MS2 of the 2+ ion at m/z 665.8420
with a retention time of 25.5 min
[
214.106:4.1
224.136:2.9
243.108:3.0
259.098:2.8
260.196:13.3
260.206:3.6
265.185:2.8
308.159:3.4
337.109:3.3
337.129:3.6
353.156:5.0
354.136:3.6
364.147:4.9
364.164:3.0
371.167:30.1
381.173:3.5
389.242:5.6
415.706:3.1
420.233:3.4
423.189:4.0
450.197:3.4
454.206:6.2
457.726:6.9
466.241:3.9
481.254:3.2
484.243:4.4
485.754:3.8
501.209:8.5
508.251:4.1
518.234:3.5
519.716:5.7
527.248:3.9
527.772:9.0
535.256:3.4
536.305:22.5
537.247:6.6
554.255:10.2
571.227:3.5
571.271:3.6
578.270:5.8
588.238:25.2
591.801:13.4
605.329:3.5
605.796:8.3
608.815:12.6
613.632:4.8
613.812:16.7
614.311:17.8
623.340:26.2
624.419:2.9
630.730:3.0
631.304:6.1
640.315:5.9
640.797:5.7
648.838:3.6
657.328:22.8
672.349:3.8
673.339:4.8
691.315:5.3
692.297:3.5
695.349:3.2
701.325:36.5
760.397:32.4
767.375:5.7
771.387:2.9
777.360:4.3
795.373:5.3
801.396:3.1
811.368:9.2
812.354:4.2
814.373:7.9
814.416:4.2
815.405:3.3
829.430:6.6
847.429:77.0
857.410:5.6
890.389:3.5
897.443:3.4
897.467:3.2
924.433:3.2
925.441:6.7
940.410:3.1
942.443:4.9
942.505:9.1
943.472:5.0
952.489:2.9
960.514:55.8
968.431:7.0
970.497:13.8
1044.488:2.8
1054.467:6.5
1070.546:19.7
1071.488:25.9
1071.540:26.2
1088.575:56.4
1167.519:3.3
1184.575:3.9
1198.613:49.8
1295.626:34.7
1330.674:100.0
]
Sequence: NQQISHSFEIK
How sure: 99%
PTMs: none; Elemental formula: C58H91N17O19; Calculated monoisotopic mass: 1329.6677 Da; Mass error: +1.3 ppm; Backbone bonds with an ion: 10 of 10; Observed mass: 1329.669 Da; Residues the ladder does not order: none
Assignments:
243.108  b2
260.196  y2
353.156  b3-H2O
354.136  b3-NH3
371.167  b3
389.242  y3
415.706  y7-NH3^2
466.241  b4-H2O
484.243  b4
501.209  int HSFE
527.248  b9-H2O^2
536.305  y4
554.255  b5-NH3
605.329  y5-H2O
608.815  y10^2
623.340  y5
657.328  prec-NH3^2
691.315  b6-NH3
760.397  y6
767.375  a7
777.360  b7-H2O
795.373  b7
829.430  y7-H2O
847.429  y7
924.433  b8-H2O
942.443  b8
942.505  y8-H2O
943.472  y8-NH3
960.514  y8
1054.467  b9-NH3
1070.546  y9-H2O
1071.488  b9
1071.540  y9-NH3
1088.575  y9
1184.575  b10
1198.613  y10-H2O
1330.674  prec

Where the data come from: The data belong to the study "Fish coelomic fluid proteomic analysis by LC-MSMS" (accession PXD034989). The protease used was trypsin. Acquired on timsTOF Pro.